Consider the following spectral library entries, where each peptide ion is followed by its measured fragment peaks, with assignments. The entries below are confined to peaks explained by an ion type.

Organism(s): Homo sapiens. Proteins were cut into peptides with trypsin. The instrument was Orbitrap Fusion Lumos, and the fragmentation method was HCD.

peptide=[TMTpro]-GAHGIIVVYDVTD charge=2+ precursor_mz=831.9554
- 136.076=0.02 imm Y
- 171.149=0.02 internal VV-CO
- 199.144=0.02 internal VV
- 201.123=0.02 internal VT
- 213.160=0.02 internal IV
- 235.092=0.06 y2
- 235.144=0.01 internal VY-CO
- 263.139=0.01 internal VY
- 279.098=0.03 internal YD
- 284.197=0.01 internal GII
- 316.150=0.02 y3-H2O
- 378.166=0.08 internal VYD
- 418.260=0.01 b6-H2O++
- 427.265=1.00 b6++
- 433.274=0.03 b2
- 467.794=0.01 b7-H2O++
- 476.799=0.60 b7++
- 477.234=0.03 internal VVYD
- 479.214=0.01 internal YDVT
- 526.333=0.17 b8++
- 542.337=0.02 a3
- 570.333=0.06 b3
- 607.865=0.02 b9++
- 627.355=0.09 b4
- 665.379=0.19 b10++
- 712.443=0.05 a5
- 740.438=0.15 b5
- 825.527=0.02 a6
- 853.522=0.15 b6
- 924.595=0.02 a7
- 952.590=0.11 b7
- 1051.659=0.06 b8
- 1329.749=0.03 b10
Estimated probability: 0.99

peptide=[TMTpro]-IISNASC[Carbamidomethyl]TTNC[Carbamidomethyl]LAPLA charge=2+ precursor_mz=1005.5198
- 203.139=0.20 y2
- 282.181=0.07 y3-H2O
- 300.192=1.00 y3
- 305.214=0.06 tag ion
- 371.229=0.12 y4
- 388.165=0.07 internal NC[Carbamidomethyl]L
- 390.303=0.10 a1
- 418.299=0.34 b1
- 531.383=0.32 b2
- 618.415=0.10 b3
- 732.458=0.22 b4
- 803.494=0.42 b5
- 872.515=0.08 b6-H2O
- 890.526=0.37 b6
- 1022.560=0.08 a7
- 1032.546=0.08 b7-H2O
- 1050.556=0.23 b7
- 1151.603=0.10 b8
- 1234.638=0.06 b9-H2O
- 1252.649=0.09 b9
- 1253.655=0.11 b9 M+1
- 1366.694=0.09 b10
- 1498.731=0.05 a11
- 1499.728=0.08 a11 M+1
- 1526.720=0.08 b11
- 1639.805=0.06 b12
Estimated probability: 0.99